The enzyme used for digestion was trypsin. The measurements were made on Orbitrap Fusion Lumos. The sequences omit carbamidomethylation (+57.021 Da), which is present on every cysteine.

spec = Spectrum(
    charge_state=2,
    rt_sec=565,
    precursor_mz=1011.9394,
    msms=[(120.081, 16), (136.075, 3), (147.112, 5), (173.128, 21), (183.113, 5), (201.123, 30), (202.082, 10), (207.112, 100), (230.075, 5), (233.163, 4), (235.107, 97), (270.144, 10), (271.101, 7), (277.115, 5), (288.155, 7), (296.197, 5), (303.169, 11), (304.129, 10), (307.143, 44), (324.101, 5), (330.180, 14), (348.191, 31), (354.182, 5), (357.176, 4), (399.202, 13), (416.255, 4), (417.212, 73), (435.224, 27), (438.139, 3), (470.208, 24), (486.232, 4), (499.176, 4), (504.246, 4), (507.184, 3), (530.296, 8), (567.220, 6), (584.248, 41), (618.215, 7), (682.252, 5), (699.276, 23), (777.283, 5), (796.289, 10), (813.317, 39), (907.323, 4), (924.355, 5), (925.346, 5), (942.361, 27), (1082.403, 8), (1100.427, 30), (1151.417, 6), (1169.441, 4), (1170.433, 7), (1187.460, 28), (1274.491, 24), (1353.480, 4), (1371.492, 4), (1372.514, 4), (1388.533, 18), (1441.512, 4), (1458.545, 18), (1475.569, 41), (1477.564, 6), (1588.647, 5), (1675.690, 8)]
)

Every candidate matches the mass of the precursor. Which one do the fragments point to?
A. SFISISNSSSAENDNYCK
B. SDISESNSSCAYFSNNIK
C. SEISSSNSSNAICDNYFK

Answer A: SFISISNSSSAENDNYCK.

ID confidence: very high
Peak identities: 147.112 (y1+), 307.143 (y2+), 470.208 (y3+), 584.248 (y4+), 699.276 (y5+), 813.317 (y6+), 942.361 (y7+), 1100.427 (y9+), 1187.460 (y10+), 1274.491 (y11+), 1388.533 (y12+), 1475.569 (y13+), 1588.647 (y14+), 1675.690 (y15+), 235.107 (b2+), 348.191 (b3+), 435.224 (b4+), 567.220 (y4-NH3+), 682.252 (y5-NH3+), 796.289 (y6-NH3+), 924.355 (y7-H2O+), 1169.441 (y10-H2O+), 1170.433 (y10-NH3+), 1458.545 (y13-NH3+), 330.180 (b3-H2O+), 417.212 (b4-H2O+), 530.296 (b5-H2O+), 207.112 (a2+), 173.128 (internal IS-CO), 183.113 (internal IS-H2O), 201.123 (internal IS), 202.082 (internal SN), 230.075 (internal ND), 270.144 (internal SIS-H2O), 288.155 (internal SIS), 324.101 (internal YC), 507.184 (internal NDNY), 120.081 (immonium F), 136.075 (immonium Y)